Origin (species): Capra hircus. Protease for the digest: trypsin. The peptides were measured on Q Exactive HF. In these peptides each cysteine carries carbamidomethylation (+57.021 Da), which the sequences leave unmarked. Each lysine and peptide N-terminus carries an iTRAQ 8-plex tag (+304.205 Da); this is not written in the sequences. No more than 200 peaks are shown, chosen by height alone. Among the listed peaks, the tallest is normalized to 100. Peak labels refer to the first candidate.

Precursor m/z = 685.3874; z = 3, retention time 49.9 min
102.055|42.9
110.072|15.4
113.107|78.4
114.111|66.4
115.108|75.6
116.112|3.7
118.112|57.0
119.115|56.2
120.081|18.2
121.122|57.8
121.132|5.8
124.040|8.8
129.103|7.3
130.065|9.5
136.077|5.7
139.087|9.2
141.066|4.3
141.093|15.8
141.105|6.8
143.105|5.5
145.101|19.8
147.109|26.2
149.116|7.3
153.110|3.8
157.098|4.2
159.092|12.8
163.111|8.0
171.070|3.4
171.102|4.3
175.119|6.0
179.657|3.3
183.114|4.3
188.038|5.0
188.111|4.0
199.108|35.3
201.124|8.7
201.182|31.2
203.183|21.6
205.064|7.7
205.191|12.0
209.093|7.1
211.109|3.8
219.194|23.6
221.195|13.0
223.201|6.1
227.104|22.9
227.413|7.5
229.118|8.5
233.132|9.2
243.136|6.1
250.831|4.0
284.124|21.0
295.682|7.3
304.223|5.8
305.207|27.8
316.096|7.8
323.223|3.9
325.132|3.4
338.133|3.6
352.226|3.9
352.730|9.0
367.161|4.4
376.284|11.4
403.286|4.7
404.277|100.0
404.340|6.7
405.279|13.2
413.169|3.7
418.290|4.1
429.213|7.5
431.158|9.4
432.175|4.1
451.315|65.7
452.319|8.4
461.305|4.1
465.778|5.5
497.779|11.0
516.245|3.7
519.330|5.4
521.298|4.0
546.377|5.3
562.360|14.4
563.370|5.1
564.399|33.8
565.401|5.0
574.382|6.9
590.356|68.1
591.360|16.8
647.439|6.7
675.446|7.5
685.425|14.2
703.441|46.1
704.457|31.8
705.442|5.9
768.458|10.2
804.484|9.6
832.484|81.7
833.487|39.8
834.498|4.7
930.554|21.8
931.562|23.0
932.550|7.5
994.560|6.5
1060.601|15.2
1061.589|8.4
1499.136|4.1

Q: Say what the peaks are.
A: immonium E = 102.055, tag reporter = 113.107, tag reporter = 114.111, tag reporter = 115.108, tag reporter = 116.112, tag reporter = 118.112, tag reporter = 119.115, tag reporter = 121.122, immonium W = 159.092, internal-EP-CO = 199.108, internal-EV-CO = 201.124, internal-GM[Oxidation] = 205.064, internal-EP-H2O = 209.093, internal-EV-H2O = 211.109, internal-EP = 227.104, internal-EV = 229.118, internal-PEG = 284.124, a1 = 376.284, b1 = 404.277, b1+i = 405.279, internal-WLE = 429.213, internal-PEGM[Oxidation] = 431.158, y1 = 451.315, y1+i = 452.319, y6-CH4SO²⁺ = 465.778, y6²⁺ = 497.779, a2 = 562.360, y2 = 564.399, y2+i = 565.401, b2 = 590.356, b2+i = 591.360, y3-CH4SO = 647.439, a3 = 675.446, b3 = 703.441, y4-CH4SO = 704.457, y4 = 768.458, a4 = 804.484, b4 = 832.484, b4+i = 833.487, b4+2i = 834.498, y6-CH4SO = 930.554, b5 = 931.562, y6 = 994.560, b6 = 1060.601

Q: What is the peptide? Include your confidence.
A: VWLEVEPEGM[Oxidation]LK
ID confidence: 0.99
Close rivals: none found